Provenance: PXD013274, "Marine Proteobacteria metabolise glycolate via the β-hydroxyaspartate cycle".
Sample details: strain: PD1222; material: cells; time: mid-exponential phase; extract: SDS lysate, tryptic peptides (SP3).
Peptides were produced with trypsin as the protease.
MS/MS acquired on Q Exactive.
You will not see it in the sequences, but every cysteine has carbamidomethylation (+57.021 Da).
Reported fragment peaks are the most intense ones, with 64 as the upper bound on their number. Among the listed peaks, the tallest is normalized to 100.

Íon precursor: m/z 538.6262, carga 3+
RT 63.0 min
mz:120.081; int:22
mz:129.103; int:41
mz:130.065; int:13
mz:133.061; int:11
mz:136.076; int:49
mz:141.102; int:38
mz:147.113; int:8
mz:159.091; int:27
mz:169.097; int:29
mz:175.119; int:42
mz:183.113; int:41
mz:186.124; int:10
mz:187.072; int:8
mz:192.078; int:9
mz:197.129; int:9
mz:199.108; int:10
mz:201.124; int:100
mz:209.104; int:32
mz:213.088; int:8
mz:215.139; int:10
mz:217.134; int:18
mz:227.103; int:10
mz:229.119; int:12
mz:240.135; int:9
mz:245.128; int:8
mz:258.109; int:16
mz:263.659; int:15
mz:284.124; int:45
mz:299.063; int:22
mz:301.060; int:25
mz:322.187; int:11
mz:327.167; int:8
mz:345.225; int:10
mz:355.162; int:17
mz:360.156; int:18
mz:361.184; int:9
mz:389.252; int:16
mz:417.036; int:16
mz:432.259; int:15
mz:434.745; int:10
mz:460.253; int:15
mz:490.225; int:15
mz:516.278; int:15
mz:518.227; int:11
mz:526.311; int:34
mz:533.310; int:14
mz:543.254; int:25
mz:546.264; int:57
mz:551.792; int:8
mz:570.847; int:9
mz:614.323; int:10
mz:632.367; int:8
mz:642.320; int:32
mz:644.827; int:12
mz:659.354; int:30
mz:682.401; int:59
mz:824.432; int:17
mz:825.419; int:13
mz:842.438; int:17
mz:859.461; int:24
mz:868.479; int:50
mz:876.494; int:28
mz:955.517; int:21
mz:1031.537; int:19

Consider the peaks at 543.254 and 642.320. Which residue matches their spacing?
The gap comes to 99.066. The residue that fits is valine (V), residue mass 99.068.

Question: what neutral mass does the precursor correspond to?
The value is 1612.857 Da, the product of (m/z − 1.00728) and 3.

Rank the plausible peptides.
REEQVLSLLGQGER
Confidence: high, 99%

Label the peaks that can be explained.
- 175.12: y1
- 361.18: y3
- 245.13: y4 2+
- 546.26: y5
- 659.35: y6
- 859.46: y8
- 543.25: b4
- 642.32: b5
- 842.44: b7
- 955.52: b8
- 824.43: b7-H2O
- 825.42: b7-NH3
- 614.32: a5

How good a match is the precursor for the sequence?
The expected m/z is 538.6250, making the error +2.2 ppm.

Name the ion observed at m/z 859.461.
m/z 859.461 is labelled y8, which refers to the last 8 residues (SLLGQGER), charge 1+.